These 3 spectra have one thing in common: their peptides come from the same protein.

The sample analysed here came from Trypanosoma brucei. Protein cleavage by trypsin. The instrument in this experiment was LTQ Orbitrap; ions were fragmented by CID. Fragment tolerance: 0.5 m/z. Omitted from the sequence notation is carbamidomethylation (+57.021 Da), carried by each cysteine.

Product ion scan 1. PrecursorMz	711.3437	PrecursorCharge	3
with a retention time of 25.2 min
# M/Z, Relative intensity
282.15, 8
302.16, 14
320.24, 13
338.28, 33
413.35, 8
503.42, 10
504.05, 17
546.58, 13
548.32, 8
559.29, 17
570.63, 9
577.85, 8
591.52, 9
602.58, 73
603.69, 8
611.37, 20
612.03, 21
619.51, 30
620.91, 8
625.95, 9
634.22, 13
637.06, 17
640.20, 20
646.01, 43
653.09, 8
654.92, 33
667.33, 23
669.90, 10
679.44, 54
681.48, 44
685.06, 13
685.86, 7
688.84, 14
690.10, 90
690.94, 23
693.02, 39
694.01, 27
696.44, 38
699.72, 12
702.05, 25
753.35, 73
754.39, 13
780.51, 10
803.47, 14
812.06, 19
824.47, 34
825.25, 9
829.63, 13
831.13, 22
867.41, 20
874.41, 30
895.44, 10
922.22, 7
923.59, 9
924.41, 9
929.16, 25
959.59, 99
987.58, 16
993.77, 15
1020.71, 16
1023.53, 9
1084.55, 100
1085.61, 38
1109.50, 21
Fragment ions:
| m/z | ion |
|---|---|
| 696.44 | y5 |
| 753.35 | y6 |
| 824.47 | y7 |
| 895.44 | y8 |
| 1023.53 | y9 |
| 591.52 | y11^2 |
| 867.41 | y16^2 |
| 924.41 | y17^2 |
| 959.59 | y18^2 |
| 640.20 | y18^3 |
| 1109.50 | b11 |
| 619.51 | b12^2 |
| 654.92 | b13^2 |
| 812.06 | b16^2 |
| 929.16 | b18^2 |
| 993.77 | b19^2 |
| 546.58 | b11-H2O^2 |
| 646.01 | b13-H2O^2 |
| 681.48 | b14-H2O^2 |
| 754.39 | y6 M+1 |
Top candidate: TIALGETHQSAQAAGWM(ox)SEK
Confidence in the match: high, 98%

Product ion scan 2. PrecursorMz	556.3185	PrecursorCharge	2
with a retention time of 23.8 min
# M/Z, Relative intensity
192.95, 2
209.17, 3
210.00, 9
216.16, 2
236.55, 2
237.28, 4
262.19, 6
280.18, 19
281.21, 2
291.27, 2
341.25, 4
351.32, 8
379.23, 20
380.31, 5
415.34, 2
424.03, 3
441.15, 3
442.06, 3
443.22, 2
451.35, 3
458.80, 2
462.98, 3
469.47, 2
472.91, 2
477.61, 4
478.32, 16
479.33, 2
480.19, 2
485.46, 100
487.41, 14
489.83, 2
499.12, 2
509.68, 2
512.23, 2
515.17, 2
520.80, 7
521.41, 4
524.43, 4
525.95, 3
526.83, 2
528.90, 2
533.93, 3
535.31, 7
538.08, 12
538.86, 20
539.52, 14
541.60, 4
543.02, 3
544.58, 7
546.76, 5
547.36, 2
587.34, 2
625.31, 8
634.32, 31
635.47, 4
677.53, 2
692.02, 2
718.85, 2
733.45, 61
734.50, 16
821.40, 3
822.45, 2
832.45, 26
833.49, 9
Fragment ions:
| m/z | ion |
|---|---|
| 487.41 | y5 |
| 634.32 | y6 |
| 733.45 | y7 |
| 832.45 | y8 |
| 485.46 | y9^2 |
| 520.80 | y10^2 |
| 280.18 | b3 |
| 379.23 | b4 |
| 478.32 | b5 |
| 625.31 | b6 |
| 821.40 | b8 |
| 262.19 | b3-H2O |
| 351.32 | a4 |
| 380.31 | b4 M+1 |
| 479.33 | b5 M+1 |
| 635.47 | y6 M+1 |
| 734.50 | y7 M+1 |
| 822.45 | b8 M+1 |
| 833.49 | y8 M+1 |
Top candidate: AAHVVFPVSGK
Confidence in the match: high, 99%

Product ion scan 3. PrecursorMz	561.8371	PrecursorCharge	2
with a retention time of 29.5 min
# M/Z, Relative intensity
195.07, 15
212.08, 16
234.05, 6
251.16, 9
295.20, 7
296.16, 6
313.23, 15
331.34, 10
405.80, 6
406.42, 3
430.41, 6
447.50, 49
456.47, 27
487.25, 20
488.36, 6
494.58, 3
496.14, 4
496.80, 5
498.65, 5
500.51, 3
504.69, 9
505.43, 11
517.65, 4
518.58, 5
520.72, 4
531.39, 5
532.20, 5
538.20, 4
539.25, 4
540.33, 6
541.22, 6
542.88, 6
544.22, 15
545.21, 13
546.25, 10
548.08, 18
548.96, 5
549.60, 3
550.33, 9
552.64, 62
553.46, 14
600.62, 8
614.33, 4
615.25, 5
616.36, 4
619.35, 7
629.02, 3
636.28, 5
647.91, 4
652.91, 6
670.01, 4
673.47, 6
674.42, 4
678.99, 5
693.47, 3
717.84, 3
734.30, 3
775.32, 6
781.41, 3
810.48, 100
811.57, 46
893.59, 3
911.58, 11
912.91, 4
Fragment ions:
| m/z | ion |
|---|---|
| 331.34 | y3 |
| 430.41 | y4 |
| 487.25 | y5 |
| 600.62 | y6 |
| 810.48 | y8 |
| 911.58 | y9 |
| 456.47 | y9^2 |
| 504.69 | y10^2 |
| 212.08 | b2 |
| 636.28 | b6 |
| 693.47 | b7 |
| 893.59 | y9-H2O |
| 447.50 | y9-H2O^2 |
| 195.07 | b2-NH3 |
| 295.20 | b3-H2O |
| 619.35 | b6-NH3 |
| 313.23 | b3 or y3-H2O |
| 552.64 | precursor-H2O^2 |
| 488.36 | y5 M+1 |
| 811.57 | y8 M+1 |
Top candidate: NPTPLLGVGVR
Confidence in the match: high, 99%

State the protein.
Trans sialidase, putative (Tb05.29K2.440, Q57VW9).

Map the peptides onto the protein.
TIALGETHQSAQAAGWMSEK (112-131), AAHVVFPVSGK (511-521), NPTPLLGVGVR (548-558).

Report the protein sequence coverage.
42 of 775 residues, which is 5%.